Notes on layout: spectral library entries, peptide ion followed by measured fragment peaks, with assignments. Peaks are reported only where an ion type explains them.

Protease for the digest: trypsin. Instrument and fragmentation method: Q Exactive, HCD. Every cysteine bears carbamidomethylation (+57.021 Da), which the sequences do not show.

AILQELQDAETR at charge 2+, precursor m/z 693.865
101.07 78 Imm-Q
157.13 78 a2
175.12 50 y1
185.13 87 b2
276.17 25 y2
298.21 19 b3
371.19 30 LQE internal
476.25 26 y4
536.26 27 y9-18^2+
591.27 44 y5
719.33 58 y6
832.42 71 y7
961.46 100 y8
1072.48 21 y9-17
1089.52 60 y9
1202.60 33 y10
Conf.: 0.99

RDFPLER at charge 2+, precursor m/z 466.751
70.07 45 Imm-P
84.04 9 Imm-E-18
86.10 60 Imm-L/I
102.06 22 Imm-E
112.09 13 Imm-R-17
120.08 9 Imm-F
157.11 10 y1-18
158.09 18 y1-17
175.12 100 y1
255.11 10 b2-17
258.63 5 b4^2+
272.14 25 b2
419.21 16 b3
457.75 8 p-18^2+
458.24 57 p-17^2+
601.34 5 a5
629.34 18 b5
661.36 31 y5
758.38 24 b6
776.39 12 y6
Conf.: 0.99